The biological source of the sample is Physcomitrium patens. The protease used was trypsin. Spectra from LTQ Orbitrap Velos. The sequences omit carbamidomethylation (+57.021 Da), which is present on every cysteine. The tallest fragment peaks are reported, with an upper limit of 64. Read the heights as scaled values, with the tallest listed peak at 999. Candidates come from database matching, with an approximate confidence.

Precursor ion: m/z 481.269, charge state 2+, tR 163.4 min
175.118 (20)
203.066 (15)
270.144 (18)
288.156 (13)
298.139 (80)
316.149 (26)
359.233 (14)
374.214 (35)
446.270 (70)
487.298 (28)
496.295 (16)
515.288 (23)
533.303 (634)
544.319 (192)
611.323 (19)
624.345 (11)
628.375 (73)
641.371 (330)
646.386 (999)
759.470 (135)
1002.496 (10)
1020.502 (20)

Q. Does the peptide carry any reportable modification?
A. No reportable modification.

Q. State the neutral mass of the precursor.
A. Neutral mass: 960.523 Da; formula: (m/z − 1.00728) × 2.

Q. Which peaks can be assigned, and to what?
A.
175.118 y1
203.066 b2
288.156 a3
298.139 b3-18
316.149 b3
446.270 y4
515.288 y5-18
533.303 y5
628.375 y6-18
646.386 y6
759.470 y7

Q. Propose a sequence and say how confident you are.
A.
  DSILSSLAR: near certain, 99%

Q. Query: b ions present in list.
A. b2 and b3.

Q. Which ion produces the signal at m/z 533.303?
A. At m/z 533.303 the ion is y5, which denotes the last 5 residues (SSLAR), charge 1+.

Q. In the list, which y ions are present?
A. y1, y4, y5, y6 and y7.

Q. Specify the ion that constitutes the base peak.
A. The peak at m/z 646.386 comes from y6, that is, the last 6 residues (LSSLAR), charge 1+.